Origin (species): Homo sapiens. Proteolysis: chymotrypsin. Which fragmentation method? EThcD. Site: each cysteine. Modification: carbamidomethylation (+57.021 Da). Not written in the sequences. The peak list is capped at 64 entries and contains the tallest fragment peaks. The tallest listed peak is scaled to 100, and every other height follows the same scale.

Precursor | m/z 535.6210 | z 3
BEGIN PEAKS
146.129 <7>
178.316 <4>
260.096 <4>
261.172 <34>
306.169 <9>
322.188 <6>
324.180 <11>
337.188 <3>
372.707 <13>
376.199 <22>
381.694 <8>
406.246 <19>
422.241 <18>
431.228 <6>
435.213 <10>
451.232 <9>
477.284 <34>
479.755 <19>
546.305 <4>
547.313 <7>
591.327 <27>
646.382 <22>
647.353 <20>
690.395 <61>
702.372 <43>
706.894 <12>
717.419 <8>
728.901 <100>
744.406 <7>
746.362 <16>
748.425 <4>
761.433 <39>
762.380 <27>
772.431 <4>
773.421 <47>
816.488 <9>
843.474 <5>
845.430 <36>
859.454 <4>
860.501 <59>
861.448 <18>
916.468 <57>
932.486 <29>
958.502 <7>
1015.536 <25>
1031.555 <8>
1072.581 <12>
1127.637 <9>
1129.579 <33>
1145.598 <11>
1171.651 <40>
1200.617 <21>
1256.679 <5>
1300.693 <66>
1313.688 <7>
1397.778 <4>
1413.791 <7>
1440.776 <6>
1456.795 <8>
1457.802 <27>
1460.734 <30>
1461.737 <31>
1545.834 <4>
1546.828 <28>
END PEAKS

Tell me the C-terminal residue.
Phenylalanine [F].

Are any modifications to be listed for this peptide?
Modifications to report: none.

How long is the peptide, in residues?
Peptide length = 14 residues.

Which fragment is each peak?
c1 at 146.129; z2 at 306.169; y2 at 322.188; y5(2+) at 324.180; b6(2+) at 337.188; b7(2+) at 372.707; y6(2+) at 381.694; c3 at 406.246; b8(2+) at 422.241; y7(2+) at 431.228; z3 at 435.213; y3 at 451.232; c4 at 477.284; b9(2+) at 479.755; c5 at 591.327; y5 at 647.353; c6 at 690.395; c13(2+) at 728.901; b7 at 744.406; z6 at 746.362; c7 at 761.433; y6 at 762.380; b8 at 843.474; z7 at 845.430; c8 at 860.501; y7 at 861.448; z8 at 916.468; y8 at 932.486; b9 at 958.502; z9 at 1015.536; y9 at 1031.555; c10 at 1072.581; z10 at 1129.579; y10 at 1145.598; c11 at 1171.651; z11 at 1200.617; c12 at 1300.693; y12 at 1313.688; c13 at 1456.795; z13 at 1460.734; z13+1 at 1461.737

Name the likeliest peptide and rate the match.
KYPANVAVDPVERF
Confidence: 99%
Next best: none in contention

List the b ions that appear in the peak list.
b6, b7, b8 and b9.

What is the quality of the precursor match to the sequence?
A theoretical m/z of 535.6192 puts the error at +3.3 ppm.

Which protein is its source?
Pro-epidermal growth factor (EGF, P01133), residues 158 to 171.

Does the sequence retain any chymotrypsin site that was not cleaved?
None present.